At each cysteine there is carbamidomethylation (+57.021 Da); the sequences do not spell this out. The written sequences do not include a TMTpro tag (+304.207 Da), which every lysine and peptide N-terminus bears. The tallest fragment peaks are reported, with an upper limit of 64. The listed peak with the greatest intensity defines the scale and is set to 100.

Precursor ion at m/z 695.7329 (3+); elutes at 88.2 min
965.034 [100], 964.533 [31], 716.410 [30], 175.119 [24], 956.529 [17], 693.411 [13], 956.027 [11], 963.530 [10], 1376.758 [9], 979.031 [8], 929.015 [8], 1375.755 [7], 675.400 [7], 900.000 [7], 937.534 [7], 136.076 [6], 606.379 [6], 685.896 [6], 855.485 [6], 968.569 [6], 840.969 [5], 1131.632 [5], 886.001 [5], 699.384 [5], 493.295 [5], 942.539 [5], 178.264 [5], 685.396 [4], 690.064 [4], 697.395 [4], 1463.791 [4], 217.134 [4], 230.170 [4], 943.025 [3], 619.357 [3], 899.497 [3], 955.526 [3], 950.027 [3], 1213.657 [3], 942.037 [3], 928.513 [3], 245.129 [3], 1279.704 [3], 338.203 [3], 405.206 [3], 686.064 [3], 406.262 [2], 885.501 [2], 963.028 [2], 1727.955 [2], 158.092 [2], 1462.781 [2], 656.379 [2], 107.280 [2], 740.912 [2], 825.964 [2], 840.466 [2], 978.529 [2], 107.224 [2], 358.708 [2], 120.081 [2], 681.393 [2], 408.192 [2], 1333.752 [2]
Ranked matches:
1. TSLSPFYLRPPSFLR (near certain)
Error: +1.2 ppm
Share of listed intensity explained: 40%
From protein: Alpha-crystallin B chain (Cryab, P23927)
Location: 42-56
Taxon: Mus musculus
Observed mass: 2084.177 Da
Cleavage: one end was not made by the enzyme
Stretches of unproven order: P5-F6, Y7-R9, P11-S12
Marked peaks:
imm. F 120.08
imm. Y 136.08
y1-NH3 158.09
y1 175.12
y6++ 358.71
b1 406.26
internal-PFY 408.19
b2 493.30
b3 606.38
y5 619.36
b4-H2O 675.40
b9++ 685.40
b9++ iso1 685.90
precursor-NH3+++ 690.06
b4 693.41
y6-NH3 699.38
y6 716.41
b12++ 825.96
y14++ 840.47
y7-NH3 855.49
b13++ 899.50
b13++ iso1 900.00
b6 937.53
y8-NH3 968.57
y9-NH3 1131.63
y11-NH3 1375.76
y11-NH3 iso1 1376.76
y12-NH3 1462.78
y12-NH3 iso1 1463.79

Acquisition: In terms of species, the sample is from Mus musculus. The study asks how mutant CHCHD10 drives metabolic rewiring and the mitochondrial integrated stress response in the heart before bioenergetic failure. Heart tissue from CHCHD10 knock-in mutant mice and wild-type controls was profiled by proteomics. The sample: material: heart. The digesting enzyme was trypsin. Spectra from Orbitrap Fusion Lumos, fragmentation method HCD.